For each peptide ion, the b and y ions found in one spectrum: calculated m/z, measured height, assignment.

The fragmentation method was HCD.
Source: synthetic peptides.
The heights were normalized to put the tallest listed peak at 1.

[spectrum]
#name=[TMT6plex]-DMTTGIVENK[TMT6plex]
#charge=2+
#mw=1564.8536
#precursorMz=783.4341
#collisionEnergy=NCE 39
| Ion m/z | Rel. Int. | annotation |
| --- | --- | --- |
| 345.197 | 1.00 | b1 |
| 376.276 | 0.42 | y1 |
| 476.238 | 0.41 | b2 |
| 490.319 | 0.49 | y2 |
| 577.285 | 0.31 | b3 |
| 619.361 | 0.37 | y3 |
| 678.333 | 0.17 | b4 |
| 718.430 | 0.32 | y4 |
| 735.354 | 0.64 | b5 |
| 831.514 | 0.06 | y5 |
| 848.439 | 0.46 | b6 |
| 888.535 | 0.19 | y6 |
| 947.507 | 0.21 | b7 |
| 989.583 | 0.15 | y7 |
| 1076.550 | 0.11 | b8 |
| 1090.631 | 0.09 | y8 |
| 1190.592 | 0.06 | b9 |
| 1221.671 | 0.08 | y9 |

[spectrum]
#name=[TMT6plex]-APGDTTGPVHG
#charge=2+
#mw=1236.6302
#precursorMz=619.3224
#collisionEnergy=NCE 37
| Ion m/z | Rel. Int. | annotation |
| --- | --- | --- |
| 213.098 | 1.00 | y2 |
| 301.207 | 0.29 | b1 |
| 312.167 | 0.02 | y3 |
| 409.219 | 0.06 | y4 |
| 455.282 | 0.01 | b3 |
| 466.241 | 0.06 | y5 |
| 567.289 | 0.02 | y6 |
| 570.308 | 0.22 | b4 |
| 581.806 | 0.05 | b10^2 |
| 668.336 | 0.04 | y7 |
| 671.356 | 0.06 | b5 |
| 772.404 | 0.08 | b6 |
| 829.425 | 0.29 | b7 |
| 926.478 | 0.05 | b8 |
| 937.437 | 0.05 | y10 |
| 1025.547 | 0.19 | b9 |

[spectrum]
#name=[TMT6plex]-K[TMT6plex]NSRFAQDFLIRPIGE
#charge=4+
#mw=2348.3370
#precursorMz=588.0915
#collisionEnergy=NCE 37
| Ion m/z | Rel. Int. | annotation |
| --- | --- | --- |
| 148.060 | 0.09 | y1 |
| 205.082 | 0.10 | y2 |
| 294.218 | 0.03 | b1^2 |
| 315.540 | 0.06 | b4^3 |
| 318.166 | 0.01 | y3 |
| 351.239 | 0.03 | b2^2 |
| 388.241 | 0.02 | b6^3 |
| 394.755 | 0.02 | b3^2 |
| 415.219 | 0.11 | y4 |
| 430.928 | 0.06 | b7^3 |
| 469.270 | 1.00 | b8^3 |
| 472.806 | 0.02 | b4^2 |
| 518.293 | 0.20 | b9^3 |
| 546.340 | 0.01 | b5^2 |
| 555.987 | 0.17 | b10^3 |
| 571.320 | 0.11 | y5 |
| 581.858 | 0.04 | b6^2 |
| 593.682 | 0.05 | b11^3 |
| 645.716 | 0.04 | b12^3 |
| 645.888 | 0.03 | b7^2 |
| 678.067 | 0.01 | b13^3 |
| 684.404 | 0.27 | y6 |
| 703.401 | 0.27 | b8^2 |
| 715.761 | 0.02 | b14^3 |
| 734.769 | 0.01 | b15^3 |
| 776.935 | 0.14 | b9^2 |
| 797.488 | 0.16 | y7 |
| 833.477 | 0.08 | b10^2 |
| 881.965 | 0.02 | y15^2 |
| 890.020 | 0.01 | b11^2 |
| 944.556 | 0.16 | y8 |
| 1059.583 | 0.04 | y9 |
| 1187.642 | 0.01 | y10 |

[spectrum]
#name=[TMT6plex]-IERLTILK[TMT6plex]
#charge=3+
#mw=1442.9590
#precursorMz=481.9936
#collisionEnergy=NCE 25
| Ion m/z | Rel. Int. | annotation |
| --- | --- | --- |
| 245.184 | 0.09 | y2^2 |
| 314.703 | 0.60 | b3^2 |
| 371.245 | 0.16 | b4^2 |
| 376.276 | 0.56 | y1 |
| 421.768 | 0.22 | b5^2 |
| 472.297 | 0.26 | b2 |
| 478.311 | 0.16 | b6^2 |
| 486.842 | 0.29 | y6^2 |
| 489.360 | 1.00 | y2 |
| 534.853 | 0.27 | b7^2 |
| 602.444 | 0.33 | y3 |
| 703.492 | 0.28 | y4 |
| 816.576 | 0.29 | y5 |

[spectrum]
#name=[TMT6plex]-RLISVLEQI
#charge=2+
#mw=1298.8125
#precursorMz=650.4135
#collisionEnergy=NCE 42
| Ion m/z | Rel. Int. | annotation |
| --- | --- | --- |
| 132.102 | 0.24 | y1 |
| 260.160 | 0.13 | y2 |
| 350.239 | 0.76 | b4^2 |
| 386.271 | 0.89 | b1 |
| 399.774 | 0.83 | b5^2 |
| 456.316 | 0.80 | b6^2 |
| 499.355 | 0.13 | b2 |
| 520.837 | 1.00 | b7^2 |
| 584.866 | 0.17 | b8^2 |
| 612.439 | 0.13 | b3 |
| 699.471 | 0.47 | b4 |
| 798.540 | 0.74 | b5 |
| 911.624 | 0.30 | b6 |
| 1040.667 | 0.36 | b7 |
| 1168.725 | 0.03 | b8 |

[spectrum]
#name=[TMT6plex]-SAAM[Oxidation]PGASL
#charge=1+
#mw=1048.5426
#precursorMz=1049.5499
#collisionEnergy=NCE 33
| Ion m/z | Rel. Int. | annotation |
| --- | --- | --- |
| 219.134 | 0.02 | y2 |
| 317.202 | 0.16 | b1 |
| 388.239 | 0.34 | b2 |
| 444.245 | 0.39 | y5 |
| 459.276 | 1.00 | b3 |
| 591.281 | 0.05 | y6 |
| 606.312 | 0.72 | b4 |
| 760.386 | 0.06 | b6 |
| 831.423 | 0.10 | b7 |
| 918.455 | 0.05 | b8 |

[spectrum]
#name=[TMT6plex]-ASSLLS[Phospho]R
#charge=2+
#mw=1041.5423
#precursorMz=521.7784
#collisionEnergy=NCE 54
| Ion m/z | Rel. Int. | annotation |
| --- | --- | --- |
| 175.119 | 0.31 | y1 |
| 301.207 | 0.38 | b1 |
| 388.239 | 0.68 | b2 |
| 475.271 | 1.00 | b3 |
| 588.355 | 0.15 | b4 |

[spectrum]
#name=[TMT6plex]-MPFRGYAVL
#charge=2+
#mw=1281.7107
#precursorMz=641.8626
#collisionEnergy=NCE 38
| Ion m/z | Rel. Int. | annotation |
| --- | --- | --- |
| 132.102 | 0.15 | y1 |
| 231.170 | 0.30 | y2 |
| 361.211 | 1.00 | b1 |
| 381.220 | 0.35 | b4^2 |
| 409.731 | 0.08 | b5^2 |
| 458.263 | 0.05 | b2 |
| 491.263 | 0.11 | b6^2 |
| 526.781 | 0.52 | b7^2 |
| 576.315 | 0.39 | b8^2 |
| 605.332 | 0.17 | b3 |
| 678.393 | 0.03 | y6 |
| 761.433 | 0.03 | b4 |
| 825.462 | 0.02 | y7 |
| 922.515 | 0.83 | y8 |
| 981.518 | 0.02 | b6 |
| 1052.555 | 0.09 | b7 |

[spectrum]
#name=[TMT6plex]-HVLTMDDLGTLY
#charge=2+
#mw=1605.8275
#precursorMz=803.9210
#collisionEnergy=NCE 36
| Ion m/z | Rel. Int. | annotation |
| --- | --- | --- |
| 182.081 | 0.06 | y1 |
| 295.165 | 0.08 | y2 |
| 367.229 | 0.27 | b1 |
| 463.752 | 0.19 | b6^2 |
| 466.298 | 0.43 | b2 |
| 521.265 | 1.00 | b7^2 |
| 577.807 | 0.05 | b8^2 |
| 579.382 | 0.49 | b3 |
| 606.318 | 0.07 | b9^2 |
| 680.429 | 0.27 | b4 |
| 811.470 | 0.08 | b5 |
| 926.497 | 0.14 | b6 |
| 1041.524 | 0.61 | b7 |
| 1154.608 | 0.07 | b8 |
| 1211.629 | 0.08 | b9 |
| 1312.677 | 0.01 | b10 |

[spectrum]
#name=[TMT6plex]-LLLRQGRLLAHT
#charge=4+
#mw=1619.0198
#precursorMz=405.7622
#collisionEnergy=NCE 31
| Ion m/z | Rel. Int. | annotation |
| --- | --- | --- |
| 120.066 | 0.32 | y1 |
| 257.124 | 0.03 | y2 |
| 328.162 | 0.02 | y3 |
| 343.254 | 0.13 | b1 |
| 356.240 | 0.15 | b7^3 |
| 363.265 | 0.06 | b4^2 |
| 393.934 | 0.06 | b8^3 |
| 427.295 | 0.02 | b5^2 |
| 431.629 | 0.24 | b9^3 |
| 441.246 | 0.01 | y4 |
| 448.259 | 0.02 | y8^2 |
| 455.308 | 1.00 | b10^3 |
| 456.338 | 0.18 | b2 |
| 500.994 | 0.63 | b11^3 |
| 533.856 | 0.01 | b7^2 |
| 569.422 | 0.03 | b3 |
| 590.398 | 0.02 | b8^2 |
| 646.940 | 0.04 | b9^2 |
| 682.459 | 0.10 | b10^2 |

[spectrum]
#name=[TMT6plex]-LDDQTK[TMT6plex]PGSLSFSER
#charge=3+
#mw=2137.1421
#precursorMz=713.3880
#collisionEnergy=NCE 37
| Ion m/z | Rel. Int. | annotation |
| --- | --- | --- |
| 175.119 | 0.73 | y1 |
| 304.162 | 0.08 | y2 |
| 343.254 | 0.23 | b1 |
| 391.194 | 0.06 | y3 |
| 458.281 | 0.45 | b2 |
| 538.262 | 0.05 | y4 |
| 573.308 | 0.88 | b3 |
| 580.340 | 0.79 | b6^2 |
| 628.866 | 0.05 | b7^2 |
| 657.377 | 0.08 | b8^2 |
| 668.875 | 0.12 | y10^2 |
| 700.893 | 0.12 | b9^2 |
| 701.367 | 0.20 | b4 |
| 719.399 | 0.12 | y11^2 |
| 738.378 | 0.06 | y6 |
| 757.435 | 0.18 | b10^2 |
| 783.428 | 0.58 | y12^2 |
| 800.951 | 0.27 | b11^2 |
| 802.414 | 0.17 | b5 |
| 825.410 | 0.05 | y7 |
| 840.941 | 0.30 | y13^2 |
| 874.485 | 0.09 | b12^2 |
| 882.432 | 0.12 | y8 |
| 898.455 | 0.20 | y14^2 |
| 918.001 | 0.09 | b13^2 |
| 979.484 | 1.00 | y9 |
| 982.522 | 0.42 | b14^2 |